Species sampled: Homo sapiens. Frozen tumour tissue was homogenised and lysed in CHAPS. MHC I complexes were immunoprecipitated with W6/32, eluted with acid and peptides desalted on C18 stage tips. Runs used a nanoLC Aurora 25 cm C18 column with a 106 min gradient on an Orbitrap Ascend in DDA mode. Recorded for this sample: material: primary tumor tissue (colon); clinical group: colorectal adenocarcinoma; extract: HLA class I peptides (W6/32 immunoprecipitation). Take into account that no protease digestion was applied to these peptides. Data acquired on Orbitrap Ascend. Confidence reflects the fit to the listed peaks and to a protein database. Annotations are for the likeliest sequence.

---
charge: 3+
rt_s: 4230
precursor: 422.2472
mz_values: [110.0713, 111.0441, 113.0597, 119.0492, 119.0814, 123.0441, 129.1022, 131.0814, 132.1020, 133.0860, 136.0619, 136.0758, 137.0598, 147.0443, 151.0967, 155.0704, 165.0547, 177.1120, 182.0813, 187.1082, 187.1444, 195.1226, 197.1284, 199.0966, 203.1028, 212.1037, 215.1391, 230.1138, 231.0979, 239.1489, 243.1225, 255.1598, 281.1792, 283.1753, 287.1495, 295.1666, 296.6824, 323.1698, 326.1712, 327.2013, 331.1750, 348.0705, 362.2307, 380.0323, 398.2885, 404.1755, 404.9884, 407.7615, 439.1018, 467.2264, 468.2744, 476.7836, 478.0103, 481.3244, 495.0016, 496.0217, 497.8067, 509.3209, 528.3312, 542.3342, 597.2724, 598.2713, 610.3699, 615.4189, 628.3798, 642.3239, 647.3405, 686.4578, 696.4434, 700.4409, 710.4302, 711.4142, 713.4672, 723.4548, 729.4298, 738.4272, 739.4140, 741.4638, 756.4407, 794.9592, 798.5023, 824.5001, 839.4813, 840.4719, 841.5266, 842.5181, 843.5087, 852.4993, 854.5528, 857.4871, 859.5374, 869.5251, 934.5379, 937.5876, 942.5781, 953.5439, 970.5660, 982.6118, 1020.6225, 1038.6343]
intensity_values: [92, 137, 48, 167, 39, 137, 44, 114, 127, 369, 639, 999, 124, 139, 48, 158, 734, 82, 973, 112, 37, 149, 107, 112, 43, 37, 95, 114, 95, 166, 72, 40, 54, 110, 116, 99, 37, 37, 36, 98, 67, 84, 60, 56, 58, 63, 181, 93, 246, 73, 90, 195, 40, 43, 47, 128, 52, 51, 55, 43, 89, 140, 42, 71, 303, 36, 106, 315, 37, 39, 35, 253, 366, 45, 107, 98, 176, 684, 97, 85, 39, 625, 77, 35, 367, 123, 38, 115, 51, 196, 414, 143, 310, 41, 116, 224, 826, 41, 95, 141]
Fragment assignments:
y1 182.0813
y2 295.1666
b3 398.2885
b5 628.3798
b6 741.4638
b7 842.5181
b8 970.5660
b9++ 542.3342
b4-H2O 481.3244
b5-H2O 610.3699
b6-H2O 723.4548
b6-H2O++ 362.2307
b7-H2O 824.5001
b8-NH3 953.5439
b8-H2O++ 476.7836
a6 713.4672
a8 942.5781
Y immonium 136.0758
Shortlist: {"RKLTELTQLY": 0.99}
Modifications: none; Calculated monoisotopic mass: 1263.7187 Da; Error: +0.9 ppm; Backbone bonds with an ion: 6 of 9; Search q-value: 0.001; Stretches of unproven order: R1-L3, T4-E5